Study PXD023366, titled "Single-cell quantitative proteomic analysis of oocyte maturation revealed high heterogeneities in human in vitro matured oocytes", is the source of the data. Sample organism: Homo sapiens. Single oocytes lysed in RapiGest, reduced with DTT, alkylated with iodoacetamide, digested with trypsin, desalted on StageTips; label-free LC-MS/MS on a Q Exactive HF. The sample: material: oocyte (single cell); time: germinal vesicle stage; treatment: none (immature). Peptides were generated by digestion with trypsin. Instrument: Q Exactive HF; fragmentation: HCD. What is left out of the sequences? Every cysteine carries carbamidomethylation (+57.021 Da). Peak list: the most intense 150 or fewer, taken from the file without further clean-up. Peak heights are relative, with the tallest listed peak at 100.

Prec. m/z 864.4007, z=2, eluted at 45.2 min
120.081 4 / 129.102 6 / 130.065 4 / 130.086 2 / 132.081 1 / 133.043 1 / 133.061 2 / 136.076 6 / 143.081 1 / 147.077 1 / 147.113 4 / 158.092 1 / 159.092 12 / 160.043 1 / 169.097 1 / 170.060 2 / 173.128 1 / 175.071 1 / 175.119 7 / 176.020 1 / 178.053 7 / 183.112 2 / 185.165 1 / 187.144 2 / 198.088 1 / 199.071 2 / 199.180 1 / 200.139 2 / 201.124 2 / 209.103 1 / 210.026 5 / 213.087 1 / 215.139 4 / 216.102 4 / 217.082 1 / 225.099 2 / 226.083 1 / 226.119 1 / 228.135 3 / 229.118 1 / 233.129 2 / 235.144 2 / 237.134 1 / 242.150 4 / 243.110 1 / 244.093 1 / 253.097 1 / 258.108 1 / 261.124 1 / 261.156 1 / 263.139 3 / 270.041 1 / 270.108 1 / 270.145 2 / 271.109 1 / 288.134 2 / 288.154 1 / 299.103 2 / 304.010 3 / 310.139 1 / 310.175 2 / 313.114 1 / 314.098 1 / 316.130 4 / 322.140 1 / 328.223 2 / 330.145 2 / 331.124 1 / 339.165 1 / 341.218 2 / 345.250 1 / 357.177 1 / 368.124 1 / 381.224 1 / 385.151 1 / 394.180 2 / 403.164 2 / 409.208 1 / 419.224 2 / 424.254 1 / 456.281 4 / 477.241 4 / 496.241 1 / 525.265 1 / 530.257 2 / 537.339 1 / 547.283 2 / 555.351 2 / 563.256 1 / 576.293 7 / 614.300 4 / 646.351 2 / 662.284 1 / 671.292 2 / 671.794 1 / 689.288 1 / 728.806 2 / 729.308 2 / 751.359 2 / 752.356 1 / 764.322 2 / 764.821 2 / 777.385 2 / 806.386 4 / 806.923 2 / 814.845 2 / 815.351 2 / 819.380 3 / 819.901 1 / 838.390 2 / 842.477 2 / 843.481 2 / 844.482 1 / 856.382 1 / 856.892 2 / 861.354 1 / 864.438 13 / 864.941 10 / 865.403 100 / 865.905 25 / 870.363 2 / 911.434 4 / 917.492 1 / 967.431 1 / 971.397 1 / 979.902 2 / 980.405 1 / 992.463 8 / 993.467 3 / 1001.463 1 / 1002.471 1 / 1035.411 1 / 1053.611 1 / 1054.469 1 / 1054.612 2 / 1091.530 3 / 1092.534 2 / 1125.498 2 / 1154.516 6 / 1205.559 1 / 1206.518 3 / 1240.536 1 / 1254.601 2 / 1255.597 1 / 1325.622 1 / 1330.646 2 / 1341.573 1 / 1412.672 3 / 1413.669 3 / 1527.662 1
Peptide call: WESAYVWCVQGTNK (confidence 99%)
Error: +5.5 ppm | Intensity explained: 18% | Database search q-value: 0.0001 | Protein's organism: Homo sapiens | Neutral mass: 1726.787 Da | Order not fixed by the main ion series: W1-E2, G11-T12
Fragment assignments: 147.11 = y1, 261.16 = y2, 419.22 = y4, 547.28 = y5, 646.35 = y6, 806.39 = y7, 992.46 = y8, 1091.53 = y9, 1254.60 = y10, 1325.62 = y11, 1412.67 = y12, 316.13 = b2, 403.16 = b3, 129.10 = y1-H2O, 130.09 = y1-NH3, 530.26 = y5-NH3, 385.15 = b3-H2O, 288.13 = a2, 322.14 = int SAY, 133.04 = Imm-C(cam), 136.08 = Imm-Y, 159.09 = Imm-W, 993.47 = y8 isotope, 1092.53 = y9 isotope, 1255.60 = y10 isotope, 1413.67 = y12 isotope